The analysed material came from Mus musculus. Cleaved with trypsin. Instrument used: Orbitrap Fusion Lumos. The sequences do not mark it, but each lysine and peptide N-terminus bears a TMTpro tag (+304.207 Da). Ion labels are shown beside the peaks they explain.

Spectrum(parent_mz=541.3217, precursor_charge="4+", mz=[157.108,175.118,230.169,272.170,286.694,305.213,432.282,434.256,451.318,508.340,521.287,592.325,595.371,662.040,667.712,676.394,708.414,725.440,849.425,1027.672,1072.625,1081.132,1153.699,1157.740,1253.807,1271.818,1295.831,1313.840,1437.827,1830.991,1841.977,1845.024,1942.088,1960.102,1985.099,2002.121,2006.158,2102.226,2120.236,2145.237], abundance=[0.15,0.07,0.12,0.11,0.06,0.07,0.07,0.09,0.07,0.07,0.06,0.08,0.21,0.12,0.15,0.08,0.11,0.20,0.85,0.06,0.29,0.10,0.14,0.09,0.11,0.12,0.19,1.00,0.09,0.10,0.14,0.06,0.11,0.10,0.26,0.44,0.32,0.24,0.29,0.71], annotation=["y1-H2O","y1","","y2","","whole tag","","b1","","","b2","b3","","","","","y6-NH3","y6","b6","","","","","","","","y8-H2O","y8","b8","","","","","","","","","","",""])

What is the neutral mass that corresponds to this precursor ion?
(m/z − 1.00728) × 4 = 2161.258 Da.

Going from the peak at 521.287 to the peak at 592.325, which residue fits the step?
The gap equals 71.038 and corresponds to alanine (A), which has a residue mass of 71.037.

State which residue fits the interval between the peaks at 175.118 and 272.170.
They sit 97.052 apart, and that matches proline (P) (residue mass 97.053).

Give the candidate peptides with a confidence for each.
ESAAADKRPTVRPR, probability 0.99

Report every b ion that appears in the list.
b1, b2, b3, b6 and b8.

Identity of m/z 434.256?
You are looking at b1 at m/z 434.256, which corresponds to the first residue (E), charge 1+.

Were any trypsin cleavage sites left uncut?
Missed cleavages: 1; C-terminal to K7.